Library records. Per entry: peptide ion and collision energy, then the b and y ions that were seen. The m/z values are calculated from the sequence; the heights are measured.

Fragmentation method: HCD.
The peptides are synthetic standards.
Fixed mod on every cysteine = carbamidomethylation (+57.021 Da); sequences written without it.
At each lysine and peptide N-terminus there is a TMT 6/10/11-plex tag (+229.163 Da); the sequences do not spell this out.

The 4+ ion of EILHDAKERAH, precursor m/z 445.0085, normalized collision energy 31
156.077=18[y1] 227.114=2[y2] 352.531=12[y7^3] 359.213=21[b1] 361.724=11[b4^2] 398.218=33[y8^3]
419.237=16[b5^2] 422.592=7[b7^3] 435.261=5[y5^2] 465.606=2[b8^3] 470.780=36[y6^2] 472.297=58[b2]
473.607=2[y10^3] 512.258=1[y4] 517.640=4[b9^3] 528.293=100[y7^2] 585.381=61[b3] 596.823=39[y8^2]
653.365=3[y9^2] 837.467=2[b5]

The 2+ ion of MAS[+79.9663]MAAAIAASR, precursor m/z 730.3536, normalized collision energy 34
175.119=73[y1] 262.151=14[y2] 361.211=100[b1] 404.225=24[y4] 432.248=78[b2] 517.309=14[y5]
588.346=24[y6] 659.383=38[y7] 801.324=10[b5] 861.461=54[y9] 872.361=8[b6] 943.398=25[b7]

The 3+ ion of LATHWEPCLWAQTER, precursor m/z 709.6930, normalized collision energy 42
175.119=27[y1] 304.162=5[y2] 326.703=26[b4^2] 343.254=25[b1] 405.209=5[y3] 414.291=49[b2]
419.742=13[b5^2] 484.264=14[b6^2] 515.339=100[b3] 532.790=2[b7^2] 533.268=9[y4] 604.305=21[y5]
612.805=2[b8^2] 652.398=63[b4] 790.384=25[y6] 838.477=6[b5] 903.468=14[y7] 967.520=6[b6]
1063.499=12[y8] 1160.552=29[y9] 1289.594=4[y10]